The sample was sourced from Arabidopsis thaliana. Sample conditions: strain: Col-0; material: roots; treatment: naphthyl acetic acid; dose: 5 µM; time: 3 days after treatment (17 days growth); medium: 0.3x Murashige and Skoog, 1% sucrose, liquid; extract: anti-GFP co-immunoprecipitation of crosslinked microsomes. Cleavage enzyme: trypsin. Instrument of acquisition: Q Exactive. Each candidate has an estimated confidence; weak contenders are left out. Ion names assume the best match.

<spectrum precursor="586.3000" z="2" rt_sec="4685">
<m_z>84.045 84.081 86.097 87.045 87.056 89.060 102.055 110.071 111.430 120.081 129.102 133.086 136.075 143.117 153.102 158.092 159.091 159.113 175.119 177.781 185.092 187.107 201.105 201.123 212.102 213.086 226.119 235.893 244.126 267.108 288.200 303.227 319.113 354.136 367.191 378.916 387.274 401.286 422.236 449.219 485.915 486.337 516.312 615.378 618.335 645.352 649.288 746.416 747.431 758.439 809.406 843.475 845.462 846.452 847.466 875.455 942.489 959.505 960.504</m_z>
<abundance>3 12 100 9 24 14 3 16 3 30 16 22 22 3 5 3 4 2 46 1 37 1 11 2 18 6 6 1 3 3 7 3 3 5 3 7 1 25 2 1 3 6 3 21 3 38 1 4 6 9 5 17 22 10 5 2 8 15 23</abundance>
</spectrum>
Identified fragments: 175.119: y1 +R, 288.200: y2 +L, 401.286: y3 +L, 516.312: y4 +D, 645.352: y5 +E, 758.439: y6 +L, 845.462: y7 +S, 959.505: y8 +N, 213.086: b2 +DP, 158.092: y1-NH3, 942.489: y8-NH3, 185.092: a2, 201.123: int(SL), 212.102: int(PN), 84.045: immonium E-H2O, 86.097: immonium L/I, 87.056: immonium N, 102.055: immonium E
Candidate: DPNSLEDLLR
Conf.: very strong
Modified residues: none
Mass error: -2.2 ppm
Cleavages seen: 8 of 9
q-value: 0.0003
Observed mass: 1170.585 Da
Residues whose order the peaks leave open: D1-P2
Probably co-isolated: GSVLSHEVTPMEVLVR [z=3] - 244.126: b3, 486.337: y4, 615.378: y5, 746.416: y6, 809.406: b8, 843.475: y7